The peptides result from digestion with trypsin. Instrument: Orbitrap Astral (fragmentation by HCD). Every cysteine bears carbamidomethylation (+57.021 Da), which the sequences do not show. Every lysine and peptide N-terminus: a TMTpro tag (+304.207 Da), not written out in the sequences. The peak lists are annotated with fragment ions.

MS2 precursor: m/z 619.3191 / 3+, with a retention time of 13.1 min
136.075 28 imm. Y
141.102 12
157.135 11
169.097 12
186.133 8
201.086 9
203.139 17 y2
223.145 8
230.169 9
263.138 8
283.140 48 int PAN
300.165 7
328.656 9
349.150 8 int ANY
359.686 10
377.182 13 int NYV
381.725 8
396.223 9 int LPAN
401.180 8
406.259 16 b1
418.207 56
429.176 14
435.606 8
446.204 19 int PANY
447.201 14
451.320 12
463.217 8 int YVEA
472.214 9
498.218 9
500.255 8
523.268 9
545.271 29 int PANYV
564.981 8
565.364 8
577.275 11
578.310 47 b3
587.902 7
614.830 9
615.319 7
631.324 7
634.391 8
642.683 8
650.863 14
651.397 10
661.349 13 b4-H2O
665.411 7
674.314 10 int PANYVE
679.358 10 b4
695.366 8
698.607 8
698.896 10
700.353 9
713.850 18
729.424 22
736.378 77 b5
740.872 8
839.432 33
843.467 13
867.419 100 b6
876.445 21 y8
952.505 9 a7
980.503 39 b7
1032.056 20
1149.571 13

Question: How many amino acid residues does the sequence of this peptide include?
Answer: 15 residues.

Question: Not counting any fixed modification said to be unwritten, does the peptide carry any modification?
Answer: Nope.

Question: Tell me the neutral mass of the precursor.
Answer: Taking the proton mass 1.00728 off the m/z and then multiplying by 3 gives 1854.935 Da.

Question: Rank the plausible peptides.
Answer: TGDTGMLPANYVEAI
Posterior probability: 0.99

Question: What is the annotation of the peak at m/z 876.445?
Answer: The ion at m/z 876.445 is y8, corresponding to the last 8 residues (PANYVEAI), charge 1+.

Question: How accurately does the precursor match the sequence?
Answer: Error in ppm: -0.2 (calculated m/z 619.3192).

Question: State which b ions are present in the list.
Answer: b1, b3, b4, b5, b6 and b7.